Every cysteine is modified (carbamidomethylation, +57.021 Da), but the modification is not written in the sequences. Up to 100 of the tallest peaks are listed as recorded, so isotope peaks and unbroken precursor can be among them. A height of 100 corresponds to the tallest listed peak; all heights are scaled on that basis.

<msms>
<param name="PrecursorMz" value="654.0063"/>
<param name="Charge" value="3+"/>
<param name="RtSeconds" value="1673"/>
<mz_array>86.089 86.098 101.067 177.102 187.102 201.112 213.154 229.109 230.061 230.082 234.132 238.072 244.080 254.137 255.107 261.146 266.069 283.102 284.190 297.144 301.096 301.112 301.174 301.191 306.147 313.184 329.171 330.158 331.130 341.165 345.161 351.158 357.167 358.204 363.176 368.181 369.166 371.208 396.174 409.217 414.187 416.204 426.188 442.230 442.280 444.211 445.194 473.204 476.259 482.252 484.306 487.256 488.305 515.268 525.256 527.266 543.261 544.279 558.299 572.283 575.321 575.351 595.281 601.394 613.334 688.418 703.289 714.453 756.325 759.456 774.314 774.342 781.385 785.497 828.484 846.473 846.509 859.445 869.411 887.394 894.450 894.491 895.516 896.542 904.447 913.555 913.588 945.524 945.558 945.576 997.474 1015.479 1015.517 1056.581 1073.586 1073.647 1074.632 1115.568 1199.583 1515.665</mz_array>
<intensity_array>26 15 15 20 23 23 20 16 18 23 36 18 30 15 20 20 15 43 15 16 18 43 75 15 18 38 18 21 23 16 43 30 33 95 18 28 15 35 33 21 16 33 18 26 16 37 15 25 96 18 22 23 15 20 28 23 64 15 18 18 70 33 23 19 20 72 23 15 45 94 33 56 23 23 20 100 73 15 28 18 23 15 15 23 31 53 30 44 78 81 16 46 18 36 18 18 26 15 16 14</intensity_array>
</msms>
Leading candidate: TGDGLVCALQVSALVLESK (prob. 90%)
Chemical formula: C84H146N22O29S
Precursor mass error: -19.2 ppm
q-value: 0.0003
Protein: Phosphoglucosamine mutase (glmM, P25177)
Position in protein: 340-358
Neutral mass: 1958.997 Da
Residues whose order the peaks leave open: T1-G4, V6-A8, L9-Q10, V15-K19
What each peak is: 575.351 -> y5; 688.418 -> y6; 759.456 -> y7; 846.509 -> y8; 945.558 -> y9; 331.130 -> b4; 444.211 -> b5; 774.342 -> b8; 1015.479 -> b10; 828.484 -> y8-H2O; 1056.581 -> y10-NH3; 525.256 -> b6-H2O; 756.325 -> b8-H2O; 869.411 -> b9-H2O; 997.474 -> b10-H2O; 313.184 -> int. ALQ; 86.098 -> Imm-L/I

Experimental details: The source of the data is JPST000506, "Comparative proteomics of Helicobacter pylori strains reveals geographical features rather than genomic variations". The sample: organism: Helicobacter pylori. Cleavage enzyme: trypsin.